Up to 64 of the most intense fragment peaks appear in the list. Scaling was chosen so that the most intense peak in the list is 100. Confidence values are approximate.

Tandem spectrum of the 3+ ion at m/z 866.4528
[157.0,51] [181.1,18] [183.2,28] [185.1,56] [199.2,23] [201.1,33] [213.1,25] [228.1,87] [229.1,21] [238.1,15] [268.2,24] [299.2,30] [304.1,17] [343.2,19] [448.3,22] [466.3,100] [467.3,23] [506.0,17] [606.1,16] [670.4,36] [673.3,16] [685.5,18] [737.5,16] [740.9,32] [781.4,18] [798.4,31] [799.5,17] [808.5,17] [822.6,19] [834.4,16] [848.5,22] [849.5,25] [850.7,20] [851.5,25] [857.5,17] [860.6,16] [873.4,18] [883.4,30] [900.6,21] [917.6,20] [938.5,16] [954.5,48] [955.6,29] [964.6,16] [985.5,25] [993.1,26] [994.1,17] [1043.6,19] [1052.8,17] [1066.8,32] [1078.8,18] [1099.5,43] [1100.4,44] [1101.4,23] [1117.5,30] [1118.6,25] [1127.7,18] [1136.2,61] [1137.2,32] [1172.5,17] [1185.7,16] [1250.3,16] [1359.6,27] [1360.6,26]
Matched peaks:
| m/z | ion |
|---|---|
| 466.3 | y4 |
| 228.1 | b3 |
| 1136.2 | y21^2 |
| 185.1 | y3^2 |
| 157.0 | b2 |
| 954.5 | y9 |
| 670.4 | y6 |
| 740.9 | b15^2 |
| 1066.8 | b21^2 |
| 798.4 | y7 |
| 1117.5 | y10 |
| 883.4 | b9-H2O |
| 299.2 | a4 |
| 955.6 | y9 13C |
| 1359.6 | y13 |
| 1360.6 | y13 13C |
| 993.1 | b20^2 |
| 1118.6 | y10 13C |
| 985.5 | y18^2 |
| 268.2 | y2 |
| 467.3 | y4 13C |
| 448.3 | y4-H2O |
| 900.6 | b18^2 |
| 850.7 | b17^2 |
| 917.6 | y17^2 |
| 822.6 | b16^2 |
| 781.4 | y7-NH3 |
| 1078.8 | y20^2 |
| 873.4 | a9 |
| 799.5 | y7 13C |
| 964.6 | b19^2 |
| 1185.7 | y22^2 |
| 860.6 | prec-H2O^3 |
Peptide call: VGAVDADK[Label:13C(6)15N(2)]HHSLGGQYGVQGFPTIK[Label:13C(6)15N(2)]
Match probability: 0.99
Other candidates: none
PTMs: a heavy SILAC label on K8 and a heavy SILAC label on K25
Calculated monoisotopic mass: 2596.3369 Da
Mass error: -0.1 ppm
Explained intensity: 61%
Bond coverage: 16 of 24
Source protein: Protein disulfide-isomerase A6 (PDIA6, Q15084)
Protein positions: 78-102
Order not fixed by the main ion series: V1-G2, A6-D7, H9-L12, G13-Q15, I24-K25

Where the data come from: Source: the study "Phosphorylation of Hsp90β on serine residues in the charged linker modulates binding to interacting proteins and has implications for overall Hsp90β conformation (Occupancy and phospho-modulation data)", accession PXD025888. The sample is from Homo sapiens. The instrument in this experiment was Orbitrap Fusion. Expect fragment mass errors of up to 0.5 m/z.